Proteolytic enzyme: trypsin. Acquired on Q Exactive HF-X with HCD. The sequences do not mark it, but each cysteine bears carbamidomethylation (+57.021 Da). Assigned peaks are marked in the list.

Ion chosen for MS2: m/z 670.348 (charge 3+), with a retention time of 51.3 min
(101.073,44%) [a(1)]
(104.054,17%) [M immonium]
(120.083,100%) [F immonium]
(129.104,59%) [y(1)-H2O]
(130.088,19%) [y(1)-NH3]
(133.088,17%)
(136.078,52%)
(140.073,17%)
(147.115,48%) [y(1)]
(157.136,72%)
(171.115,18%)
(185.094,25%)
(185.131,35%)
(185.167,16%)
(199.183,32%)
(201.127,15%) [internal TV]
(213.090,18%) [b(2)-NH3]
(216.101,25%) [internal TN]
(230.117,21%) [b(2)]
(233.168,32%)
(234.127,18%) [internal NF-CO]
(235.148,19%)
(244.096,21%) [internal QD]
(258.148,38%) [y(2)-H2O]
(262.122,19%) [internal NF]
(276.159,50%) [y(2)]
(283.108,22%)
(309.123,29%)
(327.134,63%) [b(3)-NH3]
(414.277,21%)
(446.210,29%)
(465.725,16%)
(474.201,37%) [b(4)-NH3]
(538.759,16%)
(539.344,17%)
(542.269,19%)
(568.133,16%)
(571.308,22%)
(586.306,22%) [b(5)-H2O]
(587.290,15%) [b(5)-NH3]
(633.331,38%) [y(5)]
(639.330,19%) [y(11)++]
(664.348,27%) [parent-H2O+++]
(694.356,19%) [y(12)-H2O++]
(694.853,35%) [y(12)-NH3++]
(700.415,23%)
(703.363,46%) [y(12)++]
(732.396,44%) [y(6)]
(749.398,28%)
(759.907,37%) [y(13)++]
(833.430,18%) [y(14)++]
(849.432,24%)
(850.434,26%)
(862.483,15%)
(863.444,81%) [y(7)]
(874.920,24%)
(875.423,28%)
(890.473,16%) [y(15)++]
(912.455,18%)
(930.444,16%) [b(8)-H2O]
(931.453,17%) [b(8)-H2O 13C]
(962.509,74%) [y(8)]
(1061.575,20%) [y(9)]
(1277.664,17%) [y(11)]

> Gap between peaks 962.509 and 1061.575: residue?
A gap of 99.066 fits valine (V), residue mass 99.068.

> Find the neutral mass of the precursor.
It is 2008.022 Da, since (m/z − 1.00728) × 3 gives that value.

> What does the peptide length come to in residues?
Length: 17 residues.

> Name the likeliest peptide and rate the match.
QTNFIQDTVVMVNKDEK
Certainty: very high
Could also be: none close

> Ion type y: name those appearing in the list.
y1, y2, y5, y6, y7, y8, y9, y11, y12, y13, y14 and y15.

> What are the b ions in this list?
b2.

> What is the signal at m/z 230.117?
m/z 230.117 is assigned as b(2), that is, the first 2 residues (QT), charge 1+.